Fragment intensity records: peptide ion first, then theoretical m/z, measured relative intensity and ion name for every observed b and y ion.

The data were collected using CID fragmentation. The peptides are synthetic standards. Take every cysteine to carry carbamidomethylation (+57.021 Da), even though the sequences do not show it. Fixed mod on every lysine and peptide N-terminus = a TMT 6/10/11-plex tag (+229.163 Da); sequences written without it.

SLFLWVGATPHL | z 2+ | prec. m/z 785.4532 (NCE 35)
pic 269.1608 / 11 y2
pic 317.2022 / 2 b1
pic 366.2136 / 44 y3
pic 430.2863 / 4 b2
pic 467.2613 / 4 y4
pic 538.2984 / 2 y5
pic 570.8137 / 1 y10++
pic 577.3547 / 15 b3
pic 595.3198 / 16 y6
pic 627.3557 / 2 y11++
pic 690.4388 / 24 b4
pic 694.3882 / 10 y7
pic 719.9059 / 71 b11++
pic 876.5181 / 29 b5
pic 880.4676 / 7 y8
pic 975.5865 / 41 b6
pic 993.5516 / 4 y9
pic 1032.6079 / 13 b7
pic 1103.6451 / 31 b8
pic 1140.6200 / 3 y10
pic 1204.6927 / 100 b9
pic 1253.7041 / 2 y11
pic 1301.7455 / 1 b10

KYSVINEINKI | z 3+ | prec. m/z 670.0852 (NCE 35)
pic 294.2177 / 2 b1++
pic 375.7494 / 4 b2++
pic 419.2654 / 22 b3++
pic 468.7996 / 36 b4++
pic 489.3598 / 11 y2
pic 525.3416 / 28 b5++
pic 582.3631 / 28 b6++
pic 586.3660 / 3 y8++
pic 587.4281 / 3 b1
pic 603.4027 / 45 y3
pic 646.8843 / 100 b7++
pic 703.4264 / 28 b8++
pic 711.4137 / 1 y10++
pic 716.4868 / 23 y4
pic 750.4915 / 1 b2
pic 760.4479 / 17 b9++
pic 837.5234 / 2 b3
pic 845.5294 / 9 y5
pic 936.5919 / 6 b4
pic 959.5723 / 21 y6
pic 1049.6759 / 6 b5
pic 1072.6564 / 7 y7
pic 1163.7189 / 1 b6
pic 1171.7247 / 1 y8
pic 1292.7615 / 1 b7

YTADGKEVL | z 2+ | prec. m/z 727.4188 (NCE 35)
pic 359.2390 / 2 y4++
pic 393.2336 / 15 b1
pic 494.2812 / 10 b2
pic 531.3057 / 3 y8++
pic 547.8160 / 16 b6++
pic 565.3184 / 9 b3
pic 612.3373 / 91 b7++
pic 661.8715 / 80 b8++
pic 680.3453 / 100 b4
pic 737.3668 / 2 b5
pic 774.4922 / 100 y5
pic 889.5192 / 12 y6
pic 960.5563 / 10 y7
pic 1061.6040 / 26 y8
pic 1094.6246 / 1 b6
pic 1223.6672 / 2 b7

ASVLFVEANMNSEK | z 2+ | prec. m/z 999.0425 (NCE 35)
pic 301.2073 / 10 b1
pic 376.2757 / 24 y1
pic 388.2393 / 36 b2
pic 487.3078 / 63 b3
pic 505.3183 / 10 y2
pic 592.3503 / 20 y3
pic 600.3918 / 92 b4
pic 706.3933 / 28 y4
pic 747.4603 / 100 b5
pic 837.4338 / 28 y5
pic 846.5287 / 70 b6
pic 951.4767 / 51 y6
pic 975.5712 / 71 b7
pic 1022.5138 / 71 y7
pic 1046.6084 / 30 b8
pic 1151.5564 / 95 y8
pic 1160.6512 / 20 b9
pic 1250.6249 / 71 y9
pic 1291.6918 / 13 b10
pic 1397.6932 / 69 y10
pic 1405.7347 / 9 b11
pic 1492.7667 / 7 b12
pic 1510.7773 / 38 y11
pic 1609.8457 / 8 y12
pic 1621.8093 / 12 b13
pic 1696.8777 / 16 y13

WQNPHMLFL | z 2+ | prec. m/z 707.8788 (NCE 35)
pic 279.1703 / 2 y2
pic 392.2544 / 1 y3
pic 446.7350 / 30 b5++
pic 512.2552 / 60 b6++
pic 523.2949 / 1 y4
pic 544.3081 / 2 b2
pic 568.7972 / 100 b7++
pic 642.3315 / 67 b8++
pic 658.3510 / 13 b3
pic 660.3538 / 1 y5
pic 757.4066 / 5 y6
pic 892.4627 / 10 b5
pic 1023.5032 / 4 b6

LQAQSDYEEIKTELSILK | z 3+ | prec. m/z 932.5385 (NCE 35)
pic 343.2543 / 12 b1
pic 376.2757 / 65 y1
pic 471.3128 / 15 b2
pic 489.3598 / 25 y2
pic 542.3500 / 10 b3
pic 602.4438 / 25 y3
pic 670.4086 / 21 b4
pic 689.4759 / 37 y4
pic 695.4577 / 21 y8++
pic 751.9998 / 75 y9++
pic 757.4406 / 12 b5
pic 802.5599 / 31 y5
pic 816.5211 / 40 y10++
pic 872.4675 / 100 b6
pic 881.0423 / 37 y11++
pic 882.4826 / 94 b11++
pic 962.5740 / 37 y12++
pic 997.5278 / 60 b13++
pic 1020.0875 / 10 y13++
pic 1032.6503 / 21 y7
pic 1035.5309 / 12 b7
pic 1054.0698 / 42 b14++
pic 1063.6035 / 23 y14++
pic 1097.5858 / 21 b15++
pic 1127.6328 / 13 y15++
pic 1154.1278 / 67 b16++
pic 1163.1514 / 25 y16++
pic 1164.5735 / 17 b8
pic 1210.6699 / 88 b17++
pic 1227.1807 / 38 y17++
pic 1293.6160 / 17 b9
pic 1389.9081 / 13 y8
pic 1406.7001 / 4 b10
pic 1502.9922 / 2 y9
pic 1632.0348 / 4 y10
pic 1761.0774 / 2 y11

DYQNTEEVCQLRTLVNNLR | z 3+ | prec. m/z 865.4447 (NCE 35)
pic 288.2030 / 6 y2
pic 345.1971 / 21 b1
pic 402.2459 / 3 y3
pic 415.2481 / 35 y7++
pic 508.2605 / 12 b2
pic 516.2889 / 12 y4
pic 549.8408 / 3 y9++
pic 613.8701 / 6 y10++
pic 615.3573 / 18 y5
pic 636.3190 / 24 b3
pic 693.8854 / 12 y11++
pic 728.4413 / 18 y6
pic 743.4196 / 82 y12++
pic 750.3620 / 18 b4
pic 807.9409 / 56 y13++
pic 829.4890 / 44 y7
pic 851.4097 / 44 b5
pic 872.4622 / 12 y14++
pic 883.4225 / 12 b12++
pic 922.9860 / 12 y15++
pic 933.9463 / 12 b13++
pic 980.4523 / 44 b6
pic 985.5901 / 9 y8
pic 990.4883 / 41 b14++
pic 1040.0226 / 38 b15++
pic 1044.0367 / 18 y17++
pic 1097.0441 / 12 b16++
pic 1098.6742 / 6 y9
pic 1109.4949 / 53 b7
pic 1125.5684 / 100 y18++
pic 1154.0654 / 50 b17++
pic 1208.5632 / 24 b8
pic 1210.6075 / 56 b18++
pic 1226.7328 / 3 y10
pic 1368.5939 / 3 b9

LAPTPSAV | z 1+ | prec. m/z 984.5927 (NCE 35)
pic 343.2543 / 3 b1
pic 373.2082 / 23 y4
pic 414.2914 / 100 b2
pic 474.2558 / 3 y5
pic 511.3441 / 6 b3
pic 571.3086 / 34 y6
pic 612.3918 / 99 b4
pic 642.3457 / 79 y7
pic 709.4446 / 1 b5
pic 796.4766 / 25 b6
pic 867.5137 / 71 b7

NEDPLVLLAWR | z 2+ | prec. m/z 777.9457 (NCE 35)
pic 329.7054 / 1 y5++
pic 344.2131 / 6 b1
pic 361.1983 / 1 y2
pic 432.2354 / 2 y3
pic 473.2557 / 11 b2
pic 545.3195 / 2 y4
pic 588.2827 / 87 b3
pic 606.3428 / 1 y10++
pic 658.4035 / 4 y5
pic 685.3354 / 2 b4
pic 757.4719 / 5 y6
pic 798.4195 / 7 b5
pic 870.5560 / 1 y7
pic 897.4879 / 14 b6
pic 967.6088 / 100 y8
pic 1010.5720 / 6 b7
pic 1082.6357 / 8 y9
pic 1123.6560 / 5 b8
pic 1194.6931 / 7 b9
pic 1211.6783 / 3 y10
pic 1380.7725 / 3 b10

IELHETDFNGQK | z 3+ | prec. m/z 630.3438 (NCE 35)
pic 188.6415 / 1 y1++
pic 252.6708 / 1 y2++
pic 338.2030 / 1 y4++
pic 343.2543 / 24 b1
pic 361.7236 / 17 b4++
pic 376.2757 / 44 y1
pic 411.7372 / 5 y5++
pic 426.2448 / 40 b5++
pic 472.2969 / 23 b2
pic 476.7687 / 29 b6++
pic 504.3343 / 15 y2
pic 519.7745 / 10 y7++
pic 534.2822 / 100 b7++
pic 561.3558 / 58 y3
pic 584.2958 / 20 y8++
pic 585.3809 / 29 b3
pic 607.8163 / 52 b8++
pic 652.8253 / 6 y9++
pic 664.8378 / 68 b9++
pic 675.3987 / 42 y4
pic 693.3486 / 22 b10++
pic 709.3673 / 7 y10++
pic 722.4398 / 20 b4
pic 757.3779 / 44 b11++
pic 773.8886 / 89 y11++
pic 822.4671 / 40 y5
pic 851.4824 / 8 b5
pic 937.4941 / 9 y6
pic 1038.5417 / 6 y7
pic 1067.5570 / 2 b7
pic 1167.5844 / 4 y8
pic 1214.6255 / 1 b8

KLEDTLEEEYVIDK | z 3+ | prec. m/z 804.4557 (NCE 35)
pic 376.2757 / 26 y1
pic 415.2810 / 3 b3++
pic 472.7945 / 21 b4++
pic 491.3027 / 22 y2
pic 523.3184 / 6 b5++
pic 579.8604 / 12 b6++
pic 587.4281 / 2 b1
pic 604.3867 / 48 y3
pic 644.3817 / 29 b7++
pic 700.5121 / 2 b2
pic 703.4551 / 30 y4
pic 708.9030 / 32 b8++
pic 773.4243 / 95 b9++
pic 829.5547 / 1 b3
pic 854.9559 / 100 b10++
pic 856.4274 / 13 y12++
pic 866.5185 / 19 y5
pic 904.4901 / 80 b11++
pic 944.5817 / 4 b4
pic 961.0322 / 21 b12++
pic 995.5611 / 8 y6
pic 1018.5457 / 25 b13++
pic 1045.6294 / 1 b5
pic 1124.6036 / 6 y7
pic 1158.7135 / 3 b6
pic 1253.6462 / 4 y8
pic 1287.7560 / 2 b7
pic 1416.7986 / 1 b8
pic 1467.7780 / 4 y10
pic 1545.8412 / 2 b9